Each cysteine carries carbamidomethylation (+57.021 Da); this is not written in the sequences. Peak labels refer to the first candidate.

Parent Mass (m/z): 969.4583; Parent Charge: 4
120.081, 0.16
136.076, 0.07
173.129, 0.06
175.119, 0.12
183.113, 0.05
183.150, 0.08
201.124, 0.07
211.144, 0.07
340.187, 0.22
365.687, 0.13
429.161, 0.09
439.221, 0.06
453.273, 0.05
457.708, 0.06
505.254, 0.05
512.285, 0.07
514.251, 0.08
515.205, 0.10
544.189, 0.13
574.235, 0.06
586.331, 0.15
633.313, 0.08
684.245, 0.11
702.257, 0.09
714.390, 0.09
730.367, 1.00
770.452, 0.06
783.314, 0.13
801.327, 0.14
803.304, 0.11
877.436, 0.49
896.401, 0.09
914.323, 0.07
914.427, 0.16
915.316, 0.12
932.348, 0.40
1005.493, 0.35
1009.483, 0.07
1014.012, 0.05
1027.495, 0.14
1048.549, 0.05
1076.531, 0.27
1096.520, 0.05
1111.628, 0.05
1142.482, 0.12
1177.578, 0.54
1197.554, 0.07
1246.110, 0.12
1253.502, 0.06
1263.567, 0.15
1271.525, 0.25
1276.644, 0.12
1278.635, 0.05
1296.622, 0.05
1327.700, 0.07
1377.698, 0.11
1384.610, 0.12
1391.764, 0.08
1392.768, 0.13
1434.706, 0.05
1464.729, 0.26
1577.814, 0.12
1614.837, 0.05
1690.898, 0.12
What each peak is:
175.119: y1+ +R
505.254: y4+ +CGL
633.313: y6+ +GA
730.367: y7+ +P
365.687: y7++
877.436: y8+ +F
439.221: y8++
1005.493: y9+ +Q
1076.531: y10+ +A
1177.578: y11+ +T
1276.644: y12+ +V
1377.698: y13+ +T
1464.729: y14+ +S
1577.814: y15+ +L
1690.898: y16+ +L
1246.110: y24++
201.124: b2+ +VT
574.235: b5+ +EDE
803.304: b7+ +ND
932.348: b8+ +E
1142.482: b10+ +PI
1271.525: b11+ +E
1384.610: b12+ +I
183.113: b2-H2O+
915.316: b8-NH3+
173.129: a2+
183.150: internal PI-CO
211.144: internal PI
340.187: internal EPI
429.161: internal PSED
453.273: internal PIEI
544.189: internal PSEDD
120.081: immonium F
Suggested sequence: VTEDENDEPIEIPSEDDGTVLLSTVTAQFPGACGLR
Probability correct: 99%
Modified residues: only the fixed ones
Calculated monoisotopic mass: 3873.8102 Da
Mass error: -1.6 ppm
Intensity explained: 70%
Bonds covered: 20 of 35
Organism: Homo sapiens
Order not shown by the fragments: V1-T2, E3-E5, N6-D7, P9-I10, P13-V20, G31-A32, C33-L35

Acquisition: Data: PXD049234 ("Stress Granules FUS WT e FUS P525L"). The sample derives from Homo sapiens. The sample: material: stress granule immunoprecipitate; genotype: FUS P525L; treatment: anti-GFP pull-down (GFP-G3BP1); stress: sodium arsenite 0.5 mM. Digestion was done with trypsin. Acquisition details: instrument Orbitrap Exploris 480, fragmentation HCD.